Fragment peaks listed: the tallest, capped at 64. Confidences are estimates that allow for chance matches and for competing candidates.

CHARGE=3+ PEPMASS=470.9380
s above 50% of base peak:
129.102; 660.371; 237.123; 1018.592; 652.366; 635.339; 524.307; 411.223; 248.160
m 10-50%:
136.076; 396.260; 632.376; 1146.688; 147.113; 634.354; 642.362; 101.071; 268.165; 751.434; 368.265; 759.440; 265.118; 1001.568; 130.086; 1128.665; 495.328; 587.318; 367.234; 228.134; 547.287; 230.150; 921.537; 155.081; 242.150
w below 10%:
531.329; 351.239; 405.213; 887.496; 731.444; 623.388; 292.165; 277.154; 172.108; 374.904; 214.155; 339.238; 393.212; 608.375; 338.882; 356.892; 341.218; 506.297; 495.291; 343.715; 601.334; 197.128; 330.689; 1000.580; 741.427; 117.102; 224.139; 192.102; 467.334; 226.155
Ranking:
- TYKPGLVQLYTK (firm, 99%)
Theoretical neutral mass: 1409.7919 Da
Cleavages seen: 10 of 11
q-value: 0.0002
Annotated peaks: 147.11: y1, 248.16: y2, 411.22: y3, 524.31: y4, 652.37: y5, 751.43: y6, 921.54: y8, 1018.59: y9, 1146.69: y10, 265.12: b2, 393.21: b3, 547.29: b5, 660.37: b6, 330.69: b6++, 759.44: b7, 887.50: b8, 1000.58: b9, 129.10: y1-H2O, 130.09: y1-NH3, 230.15: y2-H2O, 506.30: y4-H2O, 634.35: y5-H2O, 635.34: y5-NH3, 1001.57: y9-NH3, 642.36: b6-H2O, 741.43: b7-H2O, 237.12: a2, 632.38: a6, 731.44: a7, 155.08: PG internal, 214.16: QL-CO internal, 226.16: KP internal, 228.13: VQ internal, 242.15: QL internal, 268.17: PGL internal, 277.15: LY internal, 292.17: YK internal, 341.22: LVQ internal, 367.23: PGLV internal, 396.26: KPGL internal, 405.21: QLY internal, 495.29: PGLVQ internal, 608.38: PGLVQL internal, 101.07: imm. Q, 136.08: imm. Y

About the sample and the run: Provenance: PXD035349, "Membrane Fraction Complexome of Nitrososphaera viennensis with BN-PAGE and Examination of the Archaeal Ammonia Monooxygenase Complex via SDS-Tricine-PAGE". Material from Nitrososphaera viennensis EN76 was analysed. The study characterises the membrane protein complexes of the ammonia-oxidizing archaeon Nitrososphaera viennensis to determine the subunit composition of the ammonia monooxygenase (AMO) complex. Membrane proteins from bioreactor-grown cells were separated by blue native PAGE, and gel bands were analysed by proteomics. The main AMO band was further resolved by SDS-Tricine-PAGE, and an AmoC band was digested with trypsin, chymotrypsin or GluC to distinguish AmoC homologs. The sample: strain: EN76; material: membrane fraction; medium: freshwater medium with ammonium chloride and pyruvate; setting: continuous bioreactor culture; extract: n-dodecyl-beta-D-maltoside solubilised membrane proteins, gel bands. For digestion, trypsin was used. Spectra were acquired on Q Exactive HF. The peak lists were processed by MaxQuant, which moves fragments of known charge to their 1+ m/z.